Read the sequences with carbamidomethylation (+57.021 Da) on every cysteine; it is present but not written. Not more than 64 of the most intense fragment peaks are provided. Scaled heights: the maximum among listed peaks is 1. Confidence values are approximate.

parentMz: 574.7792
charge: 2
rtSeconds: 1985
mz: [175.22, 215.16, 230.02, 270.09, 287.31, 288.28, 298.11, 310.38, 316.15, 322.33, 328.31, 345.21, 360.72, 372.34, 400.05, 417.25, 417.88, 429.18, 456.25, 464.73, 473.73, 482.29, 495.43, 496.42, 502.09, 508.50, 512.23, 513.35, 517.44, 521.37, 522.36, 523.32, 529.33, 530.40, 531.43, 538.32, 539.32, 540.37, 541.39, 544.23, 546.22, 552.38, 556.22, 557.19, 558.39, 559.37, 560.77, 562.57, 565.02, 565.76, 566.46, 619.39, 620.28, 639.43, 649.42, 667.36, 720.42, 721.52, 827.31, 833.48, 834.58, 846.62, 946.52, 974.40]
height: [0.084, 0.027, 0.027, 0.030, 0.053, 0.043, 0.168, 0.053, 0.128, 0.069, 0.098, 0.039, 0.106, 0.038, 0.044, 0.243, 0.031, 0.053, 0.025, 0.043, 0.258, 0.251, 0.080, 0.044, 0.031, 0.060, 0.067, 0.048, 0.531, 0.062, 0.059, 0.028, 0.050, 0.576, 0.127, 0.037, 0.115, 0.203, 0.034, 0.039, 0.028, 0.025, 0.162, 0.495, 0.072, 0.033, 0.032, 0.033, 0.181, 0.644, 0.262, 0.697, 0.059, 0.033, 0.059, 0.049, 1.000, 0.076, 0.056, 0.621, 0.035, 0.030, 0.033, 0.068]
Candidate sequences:
  DSILTHCFR: 99%
Elemental formula: C49H77N15O15S | Monoisotopic mass: 1147.5444 Da | Mass error: -0.5 ppm | Explained intensity: 65% | Backbone bonds with an ion: 8 of 8 | Stretches of unproven order: none
Annotation: 720.42 [y5], 619.39 [y4], 565.76 [p-H2O(2+)], 833.48 [y6], 530.40 [b5], 517.44 [y8(2+)], 473.73 [y7(2+)], 482.29 [y3], 417.25 [y6(2+)], 298.11 [b3-H2O], 316.15 [b3], 531.43 [b5 13C], 360.72 [y5(2+)], 175.22 [y1], 721.52 [y5 13C], 322.33 [y2], 649.42 [b6-H2O], 620.28 [y4 13C], 667.36 [b6], 834.58 [y6 13C], 639.43 [a6]

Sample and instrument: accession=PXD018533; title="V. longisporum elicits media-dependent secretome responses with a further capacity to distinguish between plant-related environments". Species sampled: Verticillium longisporum. The study compares the secreted proteins (exoproteome) of the vascular plant pathogen Verticillium longisporum grown in different media, including non-plant media, pectin-rich simulated xylem medium and xylem sap extracted from Brassica napus. Pre-grown mycelium was shifted into each medium for four days, and supernatant proteins were analysed by gel-based label-free LC-MS/MS. The sample: strain: Vl43; material: culture supernatant (exoproteome); medium: simulated xylem medium; time: 4 days in test medium after 4 days pre-culture. Digestion of the proteins employed trypsin. MS instrument: LTQ Orbitrap Velos | fragmentation: CID. The fragment scans are low resolution (about ±0.5 m/z).